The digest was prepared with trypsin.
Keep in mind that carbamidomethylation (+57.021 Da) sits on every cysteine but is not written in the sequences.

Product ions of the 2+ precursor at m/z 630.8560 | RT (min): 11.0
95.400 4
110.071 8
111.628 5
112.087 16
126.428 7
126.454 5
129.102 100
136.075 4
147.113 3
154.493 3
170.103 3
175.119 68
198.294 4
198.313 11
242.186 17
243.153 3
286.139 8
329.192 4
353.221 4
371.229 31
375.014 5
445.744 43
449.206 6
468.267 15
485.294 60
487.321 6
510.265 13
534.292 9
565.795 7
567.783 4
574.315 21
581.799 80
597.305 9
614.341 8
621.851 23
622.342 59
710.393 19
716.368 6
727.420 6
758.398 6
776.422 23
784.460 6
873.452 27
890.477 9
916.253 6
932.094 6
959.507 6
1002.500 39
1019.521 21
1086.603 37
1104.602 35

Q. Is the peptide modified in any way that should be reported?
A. Negative.

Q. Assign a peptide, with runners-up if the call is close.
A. LKEYLEGPRR, probability 99%

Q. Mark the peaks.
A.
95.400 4 ?
110.071 8 ?
111.628 5 ?
112.087 16 imm. R-NH3
126.428 7 ?
126.454 5 ?
129.102 100 ?
136.075 4 imm. Y
147.113 3 ?
154.493 3 ?
170.103 3 ?
175.119 68 y1
198.294 4 ?
198.313 11 ?
242.186 17 b2
243.153 3 ?
286.139 8 ?
329.192 4 ?
353.221 4 b3-H2O
371.229 31 b3
375.014 5 ?
445.744 43 y7++
449.206 6 ?
468.267 15 y4-NH3
485.294 60 y4
487.321 6 ?
510.265 13 y8++
534.292 9 b4
565.795 7 y9-NH3++
567.783 4 ?
574.315 21 y9++
581.799 80 ?
597.305 9 y5-NH3
614.341 8 y5
621.851 23 prec-H2O++
622.342 59 prec-NH3++
710.393 19 y6-NH3
716.368 6 ?
727.420 6 y6
758.398 6 b6-H2O
776.422 23 b6
784.460 6 ?
873.452 27 y7-NH3
890.477 9 y7
916.253 6 ?
932.094 6 ?
959.507 6 ?
1002.500 39 y8-NH3
1019.521 21 y8
1086.603 37 b9
1104.602 35 ?

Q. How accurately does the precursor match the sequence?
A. Since the calculated m/z is 630.8566, the error works out to -0.9 ppm.

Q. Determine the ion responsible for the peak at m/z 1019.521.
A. m/z 1019.521, ion y8, the last 8 residues (EYLEGPRR), charge 1+.

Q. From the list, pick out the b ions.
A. b2, b3, b4, b6 and b9.

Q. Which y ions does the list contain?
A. y1, y4, y5, y6, y7, y8 and y9.